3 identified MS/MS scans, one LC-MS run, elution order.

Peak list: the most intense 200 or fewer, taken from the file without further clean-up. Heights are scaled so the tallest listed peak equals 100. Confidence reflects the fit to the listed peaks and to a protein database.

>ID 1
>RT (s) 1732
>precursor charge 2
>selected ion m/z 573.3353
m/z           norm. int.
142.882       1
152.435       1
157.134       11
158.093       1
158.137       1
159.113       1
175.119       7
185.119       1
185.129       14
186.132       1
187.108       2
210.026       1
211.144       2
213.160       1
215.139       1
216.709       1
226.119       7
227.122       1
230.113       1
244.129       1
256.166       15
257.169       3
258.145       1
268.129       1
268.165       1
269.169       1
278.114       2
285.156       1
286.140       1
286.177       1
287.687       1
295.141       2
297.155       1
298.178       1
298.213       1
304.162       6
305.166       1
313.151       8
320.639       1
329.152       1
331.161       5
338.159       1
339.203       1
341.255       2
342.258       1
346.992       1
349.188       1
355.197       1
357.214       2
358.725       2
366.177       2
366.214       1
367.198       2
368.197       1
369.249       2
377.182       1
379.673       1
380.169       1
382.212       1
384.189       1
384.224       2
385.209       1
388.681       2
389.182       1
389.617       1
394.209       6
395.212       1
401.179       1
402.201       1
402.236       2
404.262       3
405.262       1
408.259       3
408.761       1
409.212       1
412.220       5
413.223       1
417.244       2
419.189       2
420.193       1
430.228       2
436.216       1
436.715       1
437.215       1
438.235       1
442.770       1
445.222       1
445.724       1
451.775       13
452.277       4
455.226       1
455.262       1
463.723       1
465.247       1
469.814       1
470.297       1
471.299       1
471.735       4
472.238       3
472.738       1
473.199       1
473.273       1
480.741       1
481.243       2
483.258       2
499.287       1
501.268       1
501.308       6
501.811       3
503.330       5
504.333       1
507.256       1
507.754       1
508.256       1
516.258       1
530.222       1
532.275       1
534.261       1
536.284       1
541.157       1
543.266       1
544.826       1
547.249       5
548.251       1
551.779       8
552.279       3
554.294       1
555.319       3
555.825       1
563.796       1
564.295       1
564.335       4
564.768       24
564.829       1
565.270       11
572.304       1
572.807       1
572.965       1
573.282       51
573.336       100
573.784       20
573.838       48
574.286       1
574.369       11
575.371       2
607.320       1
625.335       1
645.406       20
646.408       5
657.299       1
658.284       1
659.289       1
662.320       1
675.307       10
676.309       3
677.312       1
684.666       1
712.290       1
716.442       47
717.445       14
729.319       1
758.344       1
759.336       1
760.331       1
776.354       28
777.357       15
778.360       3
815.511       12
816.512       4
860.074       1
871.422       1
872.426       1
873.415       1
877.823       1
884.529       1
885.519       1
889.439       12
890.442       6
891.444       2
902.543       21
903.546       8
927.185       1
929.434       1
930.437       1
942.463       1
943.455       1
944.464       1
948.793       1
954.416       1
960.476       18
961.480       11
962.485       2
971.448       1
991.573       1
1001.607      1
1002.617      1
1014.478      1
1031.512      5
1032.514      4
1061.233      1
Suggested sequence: GSVSVAAAVTKR
Confidence: confident, 99%
Chemical formula: C48H88N16O16
Calculated monoisotopic mass: 1144.6564 Da
Protein: Formate dehydrogenase, major subunit (fdnG, A0A916KLL6)
Organism: Dehalococcoides mccartyi
Annotation:
| m/z | ion |
|---|---|
| 158.093 | y1-NH3 |
| 159.113 | SV-CO internal |
| 175.119 | y1 |
| 187.108 | SV internal |
| 226.119 | b3-H2O |
| 227.122 | b3-H2O isotope |
| 244.129 | b3 |
| 258.145 | SVA internal |
| 268.165 | VSV-H2O internal |
| 269.169 | VSV-H2O internal isotope |
| 286.177 | VSV internal |
| 313.151 | b4-H2O |
| 331.161 | b4 |
| 357.214 | VSVA internal |
| 358.725 | y7++ |
| 402.236 | a5 |
| 404.262 | y3 |
| 405.262 | y3 isotope |
| 408.259 | y8++ |
| 408.761 | y8++ isotope |
| 412.220 | b5-H2O |
| 413.223 | b5-H2O isotope |
| 430.228 | b5 |
| 442.770 | y9-H2O++ |
| 451.775 | y9++ |
| 452.277 | y9++ isotope |
| 473.273 | a6 |
| 483.258 | b6-H2O |
| 501.268 | b6 |
| 501.308 | y10++ |
| 501.811 | y10++ isotope |
| 503.330 | y4 |
| 504.333 | y4 isotope |
| 544.826 | y11++ |
| 554.294 | b7-H2O |
| 564.335 | parent-H2O++ |
| 564.829 | parent-NH3++ |
| 573.336 | parent++ |
| 573.838 | parent++ isotope |
| 625.335 | b8-H2O |
| 645.406 | y6 |
| 646.408 | y6 isotope |
| 716.442 | y7 |
| 717.445 | y7 isotope |
| 815.511 | y8 |
| 816.512 | y8 isotope |
| 884.529 | y9-H2O |
| 885.519 | y9-NH3 |
| 902.543 | y9 |
| 903.546 | y9 isotope |
| 1001.607 | y10 |
| 1002.617 | y10 isotope |
Likely co-fragmented peptide: LAALTQQDER (2+), giving b2 185.129, b3 256.166, y2 304.162, b4 369.249, y3 419.189, b5 470.297, y4 547.249, y5 675.307, y6 776.354, y7 889.439, y8 960.476, y9 1031.512

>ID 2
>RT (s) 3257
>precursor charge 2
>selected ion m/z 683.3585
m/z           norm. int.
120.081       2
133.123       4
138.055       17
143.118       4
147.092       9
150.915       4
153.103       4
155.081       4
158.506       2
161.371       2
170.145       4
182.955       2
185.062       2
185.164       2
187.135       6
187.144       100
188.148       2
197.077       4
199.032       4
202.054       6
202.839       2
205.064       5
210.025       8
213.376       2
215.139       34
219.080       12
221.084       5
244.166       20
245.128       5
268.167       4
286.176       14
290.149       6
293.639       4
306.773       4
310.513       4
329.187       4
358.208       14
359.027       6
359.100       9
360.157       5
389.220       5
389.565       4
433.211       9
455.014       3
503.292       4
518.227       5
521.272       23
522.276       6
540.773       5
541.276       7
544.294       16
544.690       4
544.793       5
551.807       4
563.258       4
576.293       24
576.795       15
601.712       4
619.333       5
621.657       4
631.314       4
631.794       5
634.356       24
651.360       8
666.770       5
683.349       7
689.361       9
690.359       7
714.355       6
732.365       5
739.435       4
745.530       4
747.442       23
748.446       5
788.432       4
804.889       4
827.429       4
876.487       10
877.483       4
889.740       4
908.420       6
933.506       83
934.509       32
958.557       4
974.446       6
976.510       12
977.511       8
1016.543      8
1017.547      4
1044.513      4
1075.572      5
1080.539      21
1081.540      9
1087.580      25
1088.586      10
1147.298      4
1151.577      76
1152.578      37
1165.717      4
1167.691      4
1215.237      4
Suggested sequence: TIAM[Oxidation]GELIYNPK
Confidence: confident, 99%
Chemical formula: C61H100N14O19S
Calculated monoisotopic mass: 1364.7010 Da
Protein: Vitamin B12-dependent ribonucleotide reductase (nrdA, A0A916KLQ9)
Organism: Dehalococcoides mccartyi
Annotation:
| m/z | ion |
|---|---|
| 187.144 | a2 |
| 188.148 | a2 isotope |
| 205.064 | M[Oxidation]G internal |
| 215.139 | b2 |
| 219.080 | AM[Oxidation] internal |
| 244.166 | y2 |
| 268.167 | b3-H2O |
| 286.176 | b3 |
| 358.208 | y3 |
| 433.211 | b4 |
| 521.272 | y4 |
| 522.276 | y4 isotope |
| 540.773 | y9++ |
| 544.294 | y10-CH4SO++ |
| 544.793 | y10-CH4SO++ isotope |
| 576.293 | y10++ |
| 576.795 | y10++ isotope |
| 634.356 | y5 |
| 651.360 | parent-CH4SO++ |
| 714.355 | b7-H2O |
| 732.365 | b7 |
| 747.442 | y6 |
| 748.446 | y6 isotope |
| 827.429 | b8-H2O |
| 876.487 | y7 |
| 877.483 | y7 isotope |
| 933.506 | y8 |
| 934.509 | y8 isotope |
| 1016.543 | y9-CH4SO |
| 1017.547 | y9-CH4SO isotope |
| 1080.539 | y9 |
| 1081.540 | y9 isotope |
| 1087.580 | y10-CH4SO |
| 1088.586 | y10-CH4SO isotope |
| 1151.577 | y10 |
| 1152.578 | y10 isotope |

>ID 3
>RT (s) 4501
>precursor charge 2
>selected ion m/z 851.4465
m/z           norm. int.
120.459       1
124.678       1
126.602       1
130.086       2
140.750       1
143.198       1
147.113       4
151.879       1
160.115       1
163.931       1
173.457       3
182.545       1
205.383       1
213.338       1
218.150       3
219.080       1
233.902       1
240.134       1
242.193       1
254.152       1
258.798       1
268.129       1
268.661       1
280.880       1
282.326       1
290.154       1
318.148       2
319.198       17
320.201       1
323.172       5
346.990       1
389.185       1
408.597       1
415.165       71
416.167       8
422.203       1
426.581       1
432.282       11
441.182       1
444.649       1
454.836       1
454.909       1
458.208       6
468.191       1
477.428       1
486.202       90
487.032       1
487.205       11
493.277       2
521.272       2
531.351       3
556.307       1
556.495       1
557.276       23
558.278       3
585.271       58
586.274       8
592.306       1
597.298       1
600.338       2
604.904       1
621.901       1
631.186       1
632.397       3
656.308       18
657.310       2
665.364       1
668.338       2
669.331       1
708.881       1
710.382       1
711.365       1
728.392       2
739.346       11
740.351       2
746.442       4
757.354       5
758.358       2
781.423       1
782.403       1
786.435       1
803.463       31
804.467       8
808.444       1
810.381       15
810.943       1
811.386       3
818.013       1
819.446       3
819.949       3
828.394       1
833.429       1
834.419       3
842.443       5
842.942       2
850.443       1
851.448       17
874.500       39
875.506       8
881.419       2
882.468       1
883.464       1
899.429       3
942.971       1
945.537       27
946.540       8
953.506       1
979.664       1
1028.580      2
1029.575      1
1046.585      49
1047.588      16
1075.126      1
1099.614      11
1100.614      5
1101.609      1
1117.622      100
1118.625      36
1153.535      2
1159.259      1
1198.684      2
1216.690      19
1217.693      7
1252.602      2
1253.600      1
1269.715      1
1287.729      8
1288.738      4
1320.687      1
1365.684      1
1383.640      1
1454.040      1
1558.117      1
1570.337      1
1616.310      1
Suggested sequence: [Gln->pyro-Glu]-QGVM[Oxidation]AVATAAGNTVITAK
Confidence: confident, 99%
Chemical formula: C72H124N20O25S
Calculated monoisotopic mass: 1700.8767 Da
Protein: Conserved domain protein (cbdbA1368, A0A916NZY3)
Organism: Dehalococcoides mccartyi
Annotation:
| m/z | ion |
|---|---|
| 130.086 | y1-NH3 |
| 147.113 | y1 |
| 218.150 | y2 |
| 219.080 | M[Oxidation]A internal |
| 240.134 | a3 |
| 268.129 | b3 |
| 318.148 | VM[Oxidation]A internal |
| 319.198 | y3 |
| 320.201 | y3 isotope |
| 389.185 | M[Oxidation]AVA internal |
| 415.165 | b4 |
| 416.167 | b4 isotope |
| 422.203 | b5-CH4SO |
| 432.282 | y4 |
| 458.208 | a5 |
| 468.191 | b5-H2O |
| 486.202 | b5 |
| 487.205 | b5 isotope |
| 521.272 | b6-CH4SO |
| 531.351 | y5 |
| 557.276 | a6 |
| 558.278 | a6 isotope |
| 585.271 | b6 |
| 586.274 | b6 isotope |
| 592.306 | b7-CH4SO |
| 600.338 | y13-NH3++ |
| 632.397 | y6 |
| 656.308 | b7 |
| 657.310 | b7 isotope |
| 708.881 | y15-H2O++ |
| 739.346 | b8-H2O |
| 740.351 | b8-H2O isotope |
| 746.442 | y7 |
| 757.354 | b8 |
| 758.358 | b8 isotope |
| 786.435 | y8-NH3 |
| 803.463 | y8 |
| 804.467 | y8 isotope |
| 810.381 | b9-H2O |
| 811.386 | b9-H2O isotope |
| 819.446 | parent-CH4SO++ |
| 819.949 | parent-CH4SO++ isotope |
| 828.394 | b9 |
| 842.443 | parent-H2O++ |
| 842.942 | parent-H2O++ isotope |
| 851.448 | parent++ |
| 874.500 | y9 |
| 875.506 | y9 isotope |
| 881.419 | b10-H2O |
| 899.429 | b10 |
| 945.537 | y10 |
| 946.540 | y10 isotope |
| 1028.580 | y11-H2O |
| 1029.575 | y11-H2O isotope |
| 1046.585 | y11 |
| 1047.588 | y11 isotope |
| 1099.614 | y12-H2O |
| 1100.614 | y12-H2O isotope |
| 1101.609 | y12-H2O 2nd isotope |
| 1117.622 | y12 |
| 1118.625 | y12 isotope |
| 1153.535 | b13-H2O |
| 1198.684 | y13-H2O |
| 1216.690 | y13 |
| 1217.693 | y13 isotope |
| 1252.602 | b14-H2O |
| 1253.600 | b14-H2O isotope |
| 1269.715 | y14-H2O |
| 1287.729 | y14 |
| 1288.738 | y14 isotope |
| 1365.684 | b15-H2O |

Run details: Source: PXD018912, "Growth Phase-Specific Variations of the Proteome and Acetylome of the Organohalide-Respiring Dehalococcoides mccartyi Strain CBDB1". Sample organism: Dehalococcoides mccartyi CBDB1. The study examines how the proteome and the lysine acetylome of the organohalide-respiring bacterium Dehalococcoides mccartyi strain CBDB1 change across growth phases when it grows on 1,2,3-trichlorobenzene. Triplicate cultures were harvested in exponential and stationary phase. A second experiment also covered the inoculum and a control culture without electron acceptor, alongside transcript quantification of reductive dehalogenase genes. The sample: strain: CBDB1; material: cells; medium: carbonate-buffered synthetic medium with acetate, hydrogen and 1,2,3-trichlorobenzene. Digest: trypsin.